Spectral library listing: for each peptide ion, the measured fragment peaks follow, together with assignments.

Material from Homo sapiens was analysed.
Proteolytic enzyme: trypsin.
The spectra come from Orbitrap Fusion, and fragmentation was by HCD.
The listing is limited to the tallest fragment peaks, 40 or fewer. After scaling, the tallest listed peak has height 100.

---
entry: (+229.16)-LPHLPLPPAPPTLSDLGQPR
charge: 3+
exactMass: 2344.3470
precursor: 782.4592
peaks:
- {mz: 110.07, intensity: 10, ann: "imm H"}
- {mz: 173.46, intensity: 24}
- {mz: 183.15, intensity: 10}
- {mz: 195.11, intensity: 10, ann: "int PP"}
- {mz: 230.17, intensity: 18, ann: "intact tag"}
- {mz: 235.12, intensity: 13, ann: "int PH"}
- {mz: 248.18, intensity: 10}
- {mz: 266.15, intensity: 29, ann: "int PPA"}
- {mz: 275.19, intensity: 10}
- {mz: 289.19, intensity: 37, ann: "b3^2+"}
- {mz: 343.25, intensity: 20, ann: "b1"}
- {mz: 345.73, intensity: 37, ann: "b4^2+"}
- {mz: 376.28, intensity: 9}
- {mz: 394.26, intensity: 14, ann: "b5^2+"}
- {mz: 436.80, intensity: 11}
- {mz: 450.80, intensity: 31, ann: "b6^2+"}
- {mz: 499.32, intensity: 11, ann: "b7^2+"}
- {mz: 542.29, intensity: 11, ann: "y10^2+"}
- {mz: 570.34, intensity: 28, ann: "y5"}
- {mz: 577.37, intensity: 46, ann: "b3"}
- {mz: 590.82, intensity: 92, ann: "y11^2+"}
- {mz: 662.46, intensity: 13, ann: "a4"}
- {mz: 690.45, intensity: 70, ann: "b4"}
- {mz: 723.39, intensity: 100, ann: "y14^2+"}
- {mz: 771.94, intensity: 18}
- {mz: 772.19, intensity: 32}
- {mz: 778.43, intensity: 15}
- {mz: 778.68, intensity: 19}
- {mz: 778.93, intensity: 16}
- {mz: 787.50, intensity: 12, ann: "b5"}
- {mz: 872.59, intensity: 20, ann: "a6"}
- {mz: 885.49, intensity: 13}
- {mz: 900.59, intensity: 62, ann: "b6"}
- {mz: 986.53, intensity: 17, ann: "y9"}
- {mz: 1083.58, intensity: 45, ann: "y10"}
- {mz: 1165.73, intensity: 13, ann: "b9"}
- {mz: 1180.63, intensity: 67, ann: "y11"}
- {mz: 1251.67, intensity: 18, ann: "y12"}
- {mz: 1348.72, intensity: 51, ann: "y13"}
- {mz: 1445.78, intensity: 33, ann: "y14"}
Est. probability: 0.99

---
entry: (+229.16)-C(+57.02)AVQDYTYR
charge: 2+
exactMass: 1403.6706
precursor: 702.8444
peaks:
- {mz: 136.08, intensity: 27, ann: "imm Y"}
- {mz: 158.09, intensity: 6, ann: "y1-NH3"}
- {mz: 175.12, intensity: 33, ann: "y1"}
- {mz: 230.17, intensity: 30, ann: "intact tag"}
- {mz: 237.12, intensity: 6}
- {mz: 321.16, intensity: 15, ann: "y2-NH3"}
- {mz: 338.18, intensity: 6, ann: "y2"}
- {mz: 362.21, intensity: 12, ann: "a1"}
- {mz: 390.20, intensity: 24, ann: "b1"}
- {mz: 422.20, intensity: 6, ann: "y3-NH3"}
- {mz: 461.24, intensity: 20, ann: "b2"}
- {mz: 473.33, intensity: 20}
- {mz: 560.31, intensity: 30, ann: "b3"}
- {mz: 567.83, intensity: 27}
- {mz: 602.29, intensity: 91, ann: "y4"}
- {mz: 617.87, intensity: 7}
- {mz: 631.86, intensity: 23}
- {mz: 633.36, intensity: 6}
- {mz: 680.83, intensity: 13}
- {mz: 681.40, intensity: 7}
- {mz: 688.37, intensity: 17, ann: "b4"}
- {mz: 693.84, intensity: 11, ann: "prec-H2O^2+"}
- {mz: 694.34, intensity: 13, ann: "prec-NH3^2+"}
- {mz: 697.73, intensity: 9}
- {mz: 717.32, intensity: 6, ann: "y5"}
- {mz: 738.42, intensity: 6}
- {mz: 747.40, intensity: 13}
- {mz: 803.39, intensity: 100, ann: "b5"}
- {mz: 845.38, intensity: 10, ann: "y6"}
- {mz: 944.45, intensity: 11, ann: "y7"}
- {mz: 966.46, intensity: 17, ann: "b6"}
- {mz: 1015.49, intensity: 22, ann: "y8"}
- {mz: 1049.49, intensity: 7, ann: "b7-H2O"}
- {mz: 1067.50, intensity: 19, ann: "b7"}
- {mz: 1175.52, intensity: 14}
- {mz: 1230.55, intensity: 6}
- {mz: 1246.55, intensity: 17}
- {mz: 1247.55, intensity: 41}
- {mz: 1249.56, intensity: 39}
- {mz: 1250.56, intensity: 47}
Est. probability: 0.99

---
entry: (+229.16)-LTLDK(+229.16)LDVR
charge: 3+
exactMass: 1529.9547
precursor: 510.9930
peaks:
- {mz: 158.09, intensity: 1, ann: "y1-NH3"}
- {mz: 173.46, intensity: 4}
- {mz: 175.12, intensity: 8, ann: "y1"}
- {mz: 230.17, intensity: 6, ann: "intact tag"}
- {mz: 257.16, intensity: 3, ann: "y2-NH3"}
- {mz: 274.19, intensity: 74, ann: "y2"}
- {mz: 315.26, intensity: 1, ann: "a1"}
- {mz: 343.25, intensity: 4, ann: "b1"}
- {mz: 430.28, intensity: 4, ann: "y5^2+"}
- {mz: 444.30, intensity: 2, ann: "b2"}
- {mz: 515.34, intensity: 4, ann: "b5^2+"}
- {mz: 557.39, intensity: 1, ann: "b3"}
- {mz: 571.88, intensity: 3, ann: "b6^2+"}
- {mz: 580.40, intensity: 1}
- {mz: 586.38, intensity: 5, ann: "int LDK(+229.16)"}
- {mz: 593.40, intensity: 3}
- {mz: 594.86, intensity: 2, ann: "y8^2+"}
- {mz: 628.89, intensity: 9}
- {mz: 629.40, intensity: 100, ann: "b7^2+"}
- {mz: 651.40, intensity: 2}
- {mz: 672.41, intensity: 7, ann: "b4"}
- {mz: 678.93, intensity: 3, ann: "b8^2+"}
- {mz: 686.92, intensity: 3}
- {mz: 687.42, intensity: 8, ann: "int TLDK(+229.16)"}
- {mz: 687.92, intensity: 9}
- {mz: 688.93, intensity: 13}
- {mz: 701.40, intensity: 1, ann: "int DK(+229.16)LD"}
- {mz: 915.54, intensity: 4}
- {mz: 1028.62, intensity: 2}
- {mz: 1099.66, intensity: 2}
- {mz: 1100.66, intensity: 4}
- {mz: 1101.66, intensity: 4}
- {mz: 1102.67, intensity: 6}
- {mz: 1103.67, intensity: 7}
- {mz: 1222.73, intensity: 1}
Est. probability: 0.99

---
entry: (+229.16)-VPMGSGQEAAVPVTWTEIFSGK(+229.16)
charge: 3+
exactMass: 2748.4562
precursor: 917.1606
peaks:
- {mz: 149.54, intensity: 9}
- {mz: 149.54, intensity: 9}
- {mz: 149.55, intensity: 21}
- {mz: 169.13, intensity: 11, ann: "int VP-CO"}
- {mz: 173.46, intensity: 15}
- {mz: 197.13, intensity: 11, ann: "int VP"}
- {mz: 230.17, intensity: 10, ann: "intact tag"}
- {mz: 280.17, intensity: 12, ann: "int PVT-H2O"}
- {mz: 298.18, intensity: 19, ann: "int PVT"}
- {mz: 329.24, intensity: 27, ann: "b1"}
- {mz: 370.70, intensity: 11}
- {mz: 376.28, intensity: 14, ann: "y1"}
- {mz: 433.30, intensity: 50, ann: "y2"}
- {mz: 434.73, intensity: 9}
- {mz: 443.74, intensity: 10}
- {mz: 508.26, intensity: 53}
- {mz: 520.33, intensity: 51, ann: "y3"}
- {mz: 543.78, intensity: 23}
- {mz: 557.33, intensity: 15, ann: "b3"}
- {mz: 567.29, intensity: 8}
- {mz: 579.30, intensity: 13}
- {mz: 614.35, intensity: 13, ann: "b4"}
- {mz: 667.40, intensity: 72, ann: "y4"}
- {mz: 687.28, intensity: 9}
- {mz: 696.33, intensity: 8}
- {mz: 701.39, intensity: 22, ann: "b5"}
- {mz: 758.31, intensity: 8}
- {mz: 758.41, intensity: 12, ann: "b6"}
- {mz: 780.48, intensity: 38, ann: "y5"}
- {mz: 886.47, intensity: 19, ann: "b7"}
- {mz: 909.53, intensity: 27, ann: "y6"}
- {mz: 1010.57, intensity: 33, ann: "y7"}
- {mz: 1015.51, intensity: 13, ann: "b8"}
- {mz: 1086.54, intensity: 20, ann: "b9"}
- {mz: 1157.58, intensity: 74, ann: "b10"}
- {mz: 1196.65, intensity: 20, ann: "y8"}
- {mz: 1228.66, intensity: 8, ann: "a11"}
- {mz: 1256.65, intensity: 100, ann: "b11"}
- {mz: 1297.70, intensity: 17, ann: "y9"}
- {mz: 1493.82, intensity: 74, ann: "y11"}
Est. probability: 0.99